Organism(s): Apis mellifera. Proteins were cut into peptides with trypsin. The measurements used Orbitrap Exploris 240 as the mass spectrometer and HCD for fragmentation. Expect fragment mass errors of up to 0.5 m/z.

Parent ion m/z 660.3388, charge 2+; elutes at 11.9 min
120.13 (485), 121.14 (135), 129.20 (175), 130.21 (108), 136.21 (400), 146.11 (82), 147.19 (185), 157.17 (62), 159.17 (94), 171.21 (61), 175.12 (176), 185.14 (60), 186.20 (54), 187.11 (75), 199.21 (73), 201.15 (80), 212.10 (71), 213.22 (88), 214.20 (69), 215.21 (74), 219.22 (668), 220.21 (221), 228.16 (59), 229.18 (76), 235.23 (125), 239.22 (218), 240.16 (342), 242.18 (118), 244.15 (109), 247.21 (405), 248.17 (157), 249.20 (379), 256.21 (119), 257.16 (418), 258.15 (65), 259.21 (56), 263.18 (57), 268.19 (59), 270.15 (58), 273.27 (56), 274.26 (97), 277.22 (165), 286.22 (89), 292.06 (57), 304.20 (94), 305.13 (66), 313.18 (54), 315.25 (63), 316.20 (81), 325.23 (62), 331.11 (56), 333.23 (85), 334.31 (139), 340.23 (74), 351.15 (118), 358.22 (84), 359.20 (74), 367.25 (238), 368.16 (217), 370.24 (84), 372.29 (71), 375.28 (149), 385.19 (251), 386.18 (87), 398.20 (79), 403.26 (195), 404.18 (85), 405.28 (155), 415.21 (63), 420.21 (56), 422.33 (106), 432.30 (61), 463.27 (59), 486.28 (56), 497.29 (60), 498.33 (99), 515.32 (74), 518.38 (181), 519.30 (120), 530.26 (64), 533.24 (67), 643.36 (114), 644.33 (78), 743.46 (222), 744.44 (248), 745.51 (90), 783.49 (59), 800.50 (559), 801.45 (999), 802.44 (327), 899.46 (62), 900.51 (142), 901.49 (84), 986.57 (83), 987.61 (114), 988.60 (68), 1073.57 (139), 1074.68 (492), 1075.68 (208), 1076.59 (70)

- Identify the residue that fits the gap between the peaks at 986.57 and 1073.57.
  Measured gap 87.00 versus residue mass 87.03: a match to serine (S).

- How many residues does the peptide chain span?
  It contains 13 residues.

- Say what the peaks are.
  y1 +R (175.12), y3 +GT (333.23), y5 +GQ (518.38), y7 +PQ (743.46), y7^2 (372.29), y8 +G (800.50), y9 +V (899.46), y10 +S (986.57), y11 +S (1073.57), b2 +VF (247.21), b3 +S (334.31), b10 (987.61), y1-H2O (157.17), y3-H2O (315.25), y8-NH3 (783.49), b2-H2O (229.18), b4-H2O (403.26), a2 (219.22), b3-H2O or y3-NH3 (316.20), Imm-F (120.13), b10+i (988.60)

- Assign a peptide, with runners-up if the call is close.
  {"VFSSVGPQGQGTR": "99%"}

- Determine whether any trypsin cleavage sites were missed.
  Zero missed sites.

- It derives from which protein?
  Enhancer of mRNA-decapping protein 4 (413099, A0A7M7TFF5), residues 973 to 985.